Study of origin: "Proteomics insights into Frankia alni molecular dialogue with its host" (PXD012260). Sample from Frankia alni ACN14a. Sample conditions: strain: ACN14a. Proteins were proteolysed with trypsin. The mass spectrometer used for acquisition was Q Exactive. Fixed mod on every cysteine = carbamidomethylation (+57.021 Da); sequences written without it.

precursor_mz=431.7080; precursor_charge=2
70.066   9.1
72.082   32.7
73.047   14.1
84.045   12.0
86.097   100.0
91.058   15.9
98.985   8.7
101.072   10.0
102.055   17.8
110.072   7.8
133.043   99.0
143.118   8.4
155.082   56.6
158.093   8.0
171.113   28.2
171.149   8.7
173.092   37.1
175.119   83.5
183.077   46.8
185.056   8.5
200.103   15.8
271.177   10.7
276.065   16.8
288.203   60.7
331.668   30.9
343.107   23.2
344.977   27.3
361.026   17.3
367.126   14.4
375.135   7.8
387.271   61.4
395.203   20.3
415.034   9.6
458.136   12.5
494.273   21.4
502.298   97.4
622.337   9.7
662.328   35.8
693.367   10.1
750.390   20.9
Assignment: EACDVLR [99%]
Modified residues: only the fixed ones | Elemental formula: C34H59N11O13S | Error: -0.0 ppm | Explained intensity: 70% | Source protein: Transaldolase (tal, Q0RH18) | Protein positions: 87-93 | Taxon: Frankia alni | Observed mass: 861.401 Da
Fragment assignments: 175.119 -> y1; 288.203 -> y2; 387.271 -> y3; 502.298 -> y4; 662.328 -> y5; 331.668 -> y5²⁺; 158.093 -> y1-NH3; 271.177 -> y2-NH3; 183.077 -> b2-H2O; 343.107 -> b3-H2O; 458.136 -> b4-H2O; 102.055 -> a1; 173.092 -> a2; 276.065 -> int CD; 375.135 -> int CDV; 72.082 -> imm. V; 84.045 -> imm. E-H2O; 86.097 -> imm. L/I; 133.043 -> imm. C(cam)